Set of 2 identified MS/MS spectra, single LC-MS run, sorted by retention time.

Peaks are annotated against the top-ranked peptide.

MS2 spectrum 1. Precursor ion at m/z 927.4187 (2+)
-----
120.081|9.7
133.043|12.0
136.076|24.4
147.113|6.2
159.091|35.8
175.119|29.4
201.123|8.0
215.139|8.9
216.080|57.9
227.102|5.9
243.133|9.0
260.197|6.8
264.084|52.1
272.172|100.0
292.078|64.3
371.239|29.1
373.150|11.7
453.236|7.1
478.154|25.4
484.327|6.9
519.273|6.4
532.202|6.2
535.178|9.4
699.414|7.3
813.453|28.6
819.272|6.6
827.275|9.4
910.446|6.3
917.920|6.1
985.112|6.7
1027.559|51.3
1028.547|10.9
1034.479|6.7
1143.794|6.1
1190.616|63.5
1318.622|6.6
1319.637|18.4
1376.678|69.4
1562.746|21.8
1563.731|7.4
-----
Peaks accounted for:
y1 +R	175.119
y2 +P	272.172
y3 +V	371.239
y4 +L	484.327
y6 +TN	699.414
y7 +N	813.453
y9 +VD	1027.559
y10 +Y	1190.616
y11 +E	1319.637
y12 +G	1376.678
y13 +W	1562.746
b2 +C[Carbamidomethyl]M	292.078
b3 +W	478.154
b4 +G	535.178
b6 +EY	827.275
a1	133.043
a2	264.084
int. WGE	373.150
Imm-Y	136.076
Imm-W	159.091
Candidate: C[Carbamidomethyl]MWGEYVDNTNLVPR 0.99

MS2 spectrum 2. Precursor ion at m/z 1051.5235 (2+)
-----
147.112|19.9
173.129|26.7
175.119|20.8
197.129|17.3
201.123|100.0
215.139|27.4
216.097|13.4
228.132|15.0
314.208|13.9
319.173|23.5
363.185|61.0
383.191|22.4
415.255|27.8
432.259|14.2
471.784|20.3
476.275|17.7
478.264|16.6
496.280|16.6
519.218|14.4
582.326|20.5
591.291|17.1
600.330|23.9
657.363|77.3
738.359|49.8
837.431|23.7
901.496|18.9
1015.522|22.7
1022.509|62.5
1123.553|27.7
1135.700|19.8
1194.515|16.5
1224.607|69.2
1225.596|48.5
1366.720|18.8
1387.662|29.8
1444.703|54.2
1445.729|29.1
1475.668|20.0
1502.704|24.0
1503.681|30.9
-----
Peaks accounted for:
y1 +K	147.112
y3 +SE	363.185
y4 +L	476.275
y5 +D	591.291
y6 +F	738.359
y7 +V	837.431
y9 +GQ	1022.509
y10 +T	1123.553
y11 +T	1224.607
y12 +Y	1387.662
y13 +D	1502.704
b2 +SL	201.123
b3 +L	314.208
b4 +T	415.255
b6 +NA	600.330
b6-H2O	582.326
a2	173.129
int. LT-H2O	197.129
int. LT	215.139
int. TN	216.097
int. QV	228.132
Candidate: SLLTNADYTTGQVFDLSEK 0.99

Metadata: Sample organism: Homo sapiens. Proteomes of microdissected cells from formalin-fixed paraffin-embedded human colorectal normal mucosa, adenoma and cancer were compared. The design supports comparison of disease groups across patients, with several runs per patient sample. Conditions of this sample: material: colorectal tissue, microdissected cells (FFPE); clinical group: cancer. Fragmentation mode: HCD.